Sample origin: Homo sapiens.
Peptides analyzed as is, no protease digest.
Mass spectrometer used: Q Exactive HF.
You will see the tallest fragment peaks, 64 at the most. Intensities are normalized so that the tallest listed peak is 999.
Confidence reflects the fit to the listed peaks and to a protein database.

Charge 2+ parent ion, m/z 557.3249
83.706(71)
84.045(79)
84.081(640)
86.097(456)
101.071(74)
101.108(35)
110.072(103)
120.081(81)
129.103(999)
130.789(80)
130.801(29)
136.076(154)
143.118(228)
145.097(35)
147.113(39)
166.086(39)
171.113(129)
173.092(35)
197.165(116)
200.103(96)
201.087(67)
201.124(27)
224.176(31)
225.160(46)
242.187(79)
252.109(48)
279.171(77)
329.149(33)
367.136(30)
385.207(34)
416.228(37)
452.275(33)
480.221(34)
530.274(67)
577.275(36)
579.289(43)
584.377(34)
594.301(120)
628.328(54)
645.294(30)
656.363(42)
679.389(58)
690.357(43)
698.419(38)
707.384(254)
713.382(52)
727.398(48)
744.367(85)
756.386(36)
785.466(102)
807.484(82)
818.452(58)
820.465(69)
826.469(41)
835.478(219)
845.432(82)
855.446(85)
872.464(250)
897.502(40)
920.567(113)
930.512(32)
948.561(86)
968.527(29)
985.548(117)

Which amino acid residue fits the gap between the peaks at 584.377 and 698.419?
With a residue mass of 114.043, asparagine (N) matches the gap of 114.042.

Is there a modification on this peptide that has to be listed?
Nope.

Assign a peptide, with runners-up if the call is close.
{"KIKVDNHLF": "99%"}

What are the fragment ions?
y1 (166.09), y2 (279.17), y3 (416.23), y4 (530.27), y5 (645.29), y6 (744.37), y7 (872.46), y8 (985.55), b2 (242.19), b5 (584.38), b6 (698.42), b7 (835.48), b8 (948.56), y8-17 (968.53), b2-18 (224.18), b2-17 (225.16), b7-17 (818.45), a1 (101.11), a7 (807.48), a8 (920.57), internal-DNH (367.14), internal-DNHL (480.22), imm K-17 (84.08), imm L/I (86.10), imm H (110.07), imm F (120.08)